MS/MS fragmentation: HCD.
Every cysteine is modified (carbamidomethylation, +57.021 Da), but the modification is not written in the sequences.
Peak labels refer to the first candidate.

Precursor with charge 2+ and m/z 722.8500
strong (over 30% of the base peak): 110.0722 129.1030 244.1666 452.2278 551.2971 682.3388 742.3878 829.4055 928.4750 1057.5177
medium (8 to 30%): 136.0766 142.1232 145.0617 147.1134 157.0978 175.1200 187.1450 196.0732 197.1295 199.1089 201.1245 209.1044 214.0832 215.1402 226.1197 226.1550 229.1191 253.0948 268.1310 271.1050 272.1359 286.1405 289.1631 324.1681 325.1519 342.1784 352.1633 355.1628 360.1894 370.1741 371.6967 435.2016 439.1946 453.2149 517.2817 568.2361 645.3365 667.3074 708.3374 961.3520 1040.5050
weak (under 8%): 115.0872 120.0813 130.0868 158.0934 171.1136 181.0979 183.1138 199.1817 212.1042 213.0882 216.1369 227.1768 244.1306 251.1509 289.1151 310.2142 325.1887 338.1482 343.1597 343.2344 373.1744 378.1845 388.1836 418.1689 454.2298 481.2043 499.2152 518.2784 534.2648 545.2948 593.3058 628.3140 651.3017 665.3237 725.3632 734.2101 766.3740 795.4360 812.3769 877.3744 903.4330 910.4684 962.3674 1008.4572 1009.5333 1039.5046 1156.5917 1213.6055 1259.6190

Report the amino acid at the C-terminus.
Arginine (R).

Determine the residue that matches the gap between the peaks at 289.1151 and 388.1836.
Difference 99.0685, in line with valine (V) (residue mass 99.0684).

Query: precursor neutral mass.
1443.685 Da, where the mass equals 2 times (m/z − 1.00728).

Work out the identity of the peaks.
- y1 +R, 175.1200
- y2 +N, 289.1631
- y3 +Y, 452.2278
- y4 +V, 551.2971
- y5 +M, 682.3388
- y6 +F, 829.4055
- y7 +V, 928.4750
- y8 +E, 1057.5177
- y9 +V, 1156.5917
- y10 +G, 1213.6055
- b2 +GS, 145.0617
- b4 +SG, 289.1151
- b5 +V, 388.1836
- y1-NH3, 158.0934
- y2-NH3, 272.1359
- y3-NH3, 435.2016
- y4-NH3, 534.2648
- y6-NH3, 812.3769
- y8-H2O, 1039.5046
- b3-H2O, 214.0832
- b4-H2O, 271.1050
- b5-H2O, 370.1741
- b6-H2O, 499.2152
- a5, 360.1894
- int(GV-CO), 129.1030
- int(GV), 157.0978
- int(VE-CO), 201.1245
- int(SGV-H2O), 226.1197
- int(VE), 229.1191
- int(SGV), 244.1306
- int(GVE-H2O), 268.1310
- int(GVE), 286.1405
- int(SGVE), 373.1744
- int(VFM), 378.1845
- Imm-F, 120.0813
- Imm-Y, 136.0766
- y8-H2O M+1, 1040.5050

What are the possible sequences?
GSSGVEVFMVYNR
Estimated confidence: high

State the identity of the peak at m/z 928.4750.
You are looking at y7 at m/z 928.4750, which corresponds to the last 7 residues (VFMVYNR), charge 1+.

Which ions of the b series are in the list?
b2, b4 and b5.